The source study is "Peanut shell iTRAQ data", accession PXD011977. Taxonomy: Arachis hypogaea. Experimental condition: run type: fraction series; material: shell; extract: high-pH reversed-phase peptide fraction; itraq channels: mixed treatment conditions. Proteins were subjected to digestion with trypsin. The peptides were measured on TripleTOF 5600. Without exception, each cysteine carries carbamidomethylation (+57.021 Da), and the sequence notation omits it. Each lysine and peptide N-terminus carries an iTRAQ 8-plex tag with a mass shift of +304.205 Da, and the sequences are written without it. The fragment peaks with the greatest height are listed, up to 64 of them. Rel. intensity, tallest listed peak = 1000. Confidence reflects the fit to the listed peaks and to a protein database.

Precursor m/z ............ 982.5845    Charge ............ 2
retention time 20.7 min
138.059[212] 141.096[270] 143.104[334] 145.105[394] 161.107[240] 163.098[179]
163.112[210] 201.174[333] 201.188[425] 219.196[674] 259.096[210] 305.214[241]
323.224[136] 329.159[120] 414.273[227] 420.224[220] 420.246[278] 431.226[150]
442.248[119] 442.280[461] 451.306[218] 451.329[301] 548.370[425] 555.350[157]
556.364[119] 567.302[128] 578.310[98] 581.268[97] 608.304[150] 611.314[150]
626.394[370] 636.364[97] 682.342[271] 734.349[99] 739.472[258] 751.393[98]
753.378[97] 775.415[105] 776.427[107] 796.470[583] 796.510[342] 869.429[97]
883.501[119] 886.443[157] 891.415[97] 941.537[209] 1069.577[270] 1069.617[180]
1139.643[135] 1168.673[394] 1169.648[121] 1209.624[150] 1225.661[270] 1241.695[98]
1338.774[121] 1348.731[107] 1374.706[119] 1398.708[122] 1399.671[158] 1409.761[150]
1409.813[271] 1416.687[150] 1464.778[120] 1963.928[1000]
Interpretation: HLALSDQVPTFK (99%)
PTMs: only the fixed ones
Explained intensity: 23%
Bond coverage: 7 of 11
Peak assignments:
138.059[212][?] 141.096[270][?] 143.104[334][?] 145.105[394][?] 161.107[240][?] 163.098[179][?]
163.112[210][?] 201.174[333][?] 201.188[425][?] 219.196[674][?] 259.096[210][?] 305.214[241][cleaved tag]
323.224[136][?] 329.159[120][?] 414.273[227][a1] 420.224[220][?] 420.246[278][?] 431.226[150][?]
442.248[119][?] 442.280[461][b1] 451.306[218][?] 451.329[301][?] 548.370[425][?] 555.350[157][b2]
556.364[119][?] 567.302[128][?] 578.310[98][?] 581.268[97][?] 608.304[150][?] 611.314[150][?]
626.394[370][b3] 636.364[97][?] 682.342[271][?] 734.349[99][?] 739.472[258][b4] 751.393[98][?]
753.378[97][?] 775.415[105][?] 776.427[107][?] 796.470[583][?] 796.510[342][?] 869.429[97][?]
883.501[119][?] 886.443[157][?] 891.415[97][?] 941.537[209][b6] 1069.577[270][b7] 1069.617[180][?]
1139.643[135][?] 1168.673[394][b8] 1169.648[121][?] 1209.624[150][?] 1225.661[270][y8] 1241.695[98][?]
1338.774[121][y9] 1348.731[107][b10-18] 1374.706[119][?] 1398.708[122][?] 1399.671[158][?] 1409.761[150][?]
1409.813[271][y10] 1416.687[150][?] 1464.778[120][?] 1963.928[1000][?]